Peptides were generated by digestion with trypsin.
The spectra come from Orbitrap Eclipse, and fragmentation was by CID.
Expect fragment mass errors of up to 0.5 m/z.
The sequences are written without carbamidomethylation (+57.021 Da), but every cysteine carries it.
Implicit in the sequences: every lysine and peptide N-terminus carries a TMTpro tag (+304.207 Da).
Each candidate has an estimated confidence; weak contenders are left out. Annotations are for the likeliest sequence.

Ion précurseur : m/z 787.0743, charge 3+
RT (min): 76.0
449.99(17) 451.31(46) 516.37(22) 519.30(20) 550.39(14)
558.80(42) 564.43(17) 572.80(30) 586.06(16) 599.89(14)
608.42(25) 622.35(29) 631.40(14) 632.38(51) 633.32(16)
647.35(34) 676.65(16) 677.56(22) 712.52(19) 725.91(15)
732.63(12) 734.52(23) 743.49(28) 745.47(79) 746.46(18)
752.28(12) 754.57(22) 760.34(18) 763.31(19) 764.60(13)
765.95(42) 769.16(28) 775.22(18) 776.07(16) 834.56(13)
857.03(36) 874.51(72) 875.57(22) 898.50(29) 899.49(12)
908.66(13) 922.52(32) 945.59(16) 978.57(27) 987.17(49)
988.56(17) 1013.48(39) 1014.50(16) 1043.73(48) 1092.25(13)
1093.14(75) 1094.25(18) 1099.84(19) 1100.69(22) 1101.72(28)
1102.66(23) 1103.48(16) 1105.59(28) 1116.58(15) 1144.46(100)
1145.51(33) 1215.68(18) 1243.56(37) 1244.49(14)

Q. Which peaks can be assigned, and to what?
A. 516.37 -> y4, 647.35 -> y5, 898.50 -> y7, 1013.48 -> y8, 1144.46 -> y9, 572.80 -> y9++, 1243.56 -> y10, 622.35 -> y10++, 743.49 -> y12++, 519.30 -> b2, 632.38 -> b3, 745.47 -> b4, 874.51 -> b5, 988.56 -> b6, 1116.58 -> b7, 1215.68 -> b8, 608.42 -> b8++, 857.03 -> b12++, 922.52 -> b13++, 987.17 -> b14++, 1043.73 -> b15++, 1093.14 -> b16++, 633.32 -> b3 isotope, 746.46 -> b4 isotope, 875.57 -> b5 isotope, 899.49 -> y7 isotope, 1014.50 -> y8 isotope, 1145.51 -> y9 isotope, 1244.49 -> y10 isotope

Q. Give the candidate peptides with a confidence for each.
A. VDILENQVMDNHMELVR
Certainty: almost certain

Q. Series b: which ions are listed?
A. b2, b3, b4, b5, b6, b7, b8, b12, b13, b14, b15 and b16.